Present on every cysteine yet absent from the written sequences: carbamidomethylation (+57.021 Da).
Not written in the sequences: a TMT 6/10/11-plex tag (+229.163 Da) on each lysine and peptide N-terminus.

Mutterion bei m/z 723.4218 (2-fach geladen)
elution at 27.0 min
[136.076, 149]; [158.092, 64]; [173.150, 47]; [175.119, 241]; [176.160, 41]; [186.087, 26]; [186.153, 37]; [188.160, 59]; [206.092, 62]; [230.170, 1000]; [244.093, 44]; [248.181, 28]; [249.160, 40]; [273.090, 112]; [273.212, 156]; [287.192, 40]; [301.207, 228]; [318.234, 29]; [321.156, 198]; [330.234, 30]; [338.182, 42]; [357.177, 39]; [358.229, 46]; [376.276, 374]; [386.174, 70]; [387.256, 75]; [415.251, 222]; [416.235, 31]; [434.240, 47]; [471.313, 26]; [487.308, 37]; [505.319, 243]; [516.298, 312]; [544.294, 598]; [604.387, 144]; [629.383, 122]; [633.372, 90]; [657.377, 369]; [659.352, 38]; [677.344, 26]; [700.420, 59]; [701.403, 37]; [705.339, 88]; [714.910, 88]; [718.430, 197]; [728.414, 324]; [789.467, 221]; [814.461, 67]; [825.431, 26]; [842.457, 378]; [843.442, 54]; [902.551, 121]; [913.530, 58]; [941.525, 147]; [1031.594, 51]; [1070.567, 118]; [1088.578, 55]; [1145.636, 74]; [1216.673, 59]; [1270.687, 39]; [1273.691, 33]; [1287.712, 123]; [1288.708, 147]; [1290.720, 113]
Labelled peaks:
ion	m/z
y1 +K	376.276
y2 +E	505.319
y3 +V	604.387
y4 +N	718.430
y5 +A	789.467
y6 +L	902.551
y7 +E	1031.594
y7 2+	516.298
y8 +N	1145.636
b1 +A	301.207
b2 +N	415.251
b3 +E	544.294
b4 +L	657.377
b5 +A	728.414
b6 +N	842.457
b7 +V	941.525
b8 +E	1070.567
y2-H2O	487.308
y4-H2O	700.420
y4-NH3	701.403
b6-NH3	825.431
a1	273.212
a2	387.256
a4	629.383
a6	814.461
a7	913.530
precursor-NH3 2+	714.910
int(AN-CO)	158.092
int(AN)	186.087
int(NE)	244.093
int(NEL)	357.177
tag ion	230.170
Matches:
1. ANELANVEK, probability 0.99
Molecular formula: C57[13C]8H110N14[15N]2O20; Theoretical neutral mass: 1444.8291 Da; Precursor mass error: -0.1 ppm

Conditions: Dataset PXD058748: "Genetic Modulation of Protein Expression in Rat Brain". The sample was prepared from Rattus norvegicus. Brain proteomes of two parental rat strains and 29 HXB/BXH recombinant inbred strains were profiled by TMT-based proteomics to map genetic regulation of protein expression. Runs are fractions of pooled TMT-labelled samples, so individual strains are mixed within each run. Digested with trypsin. Acquisition details: instrument Orbitrap Fusion, fragmentation HCD.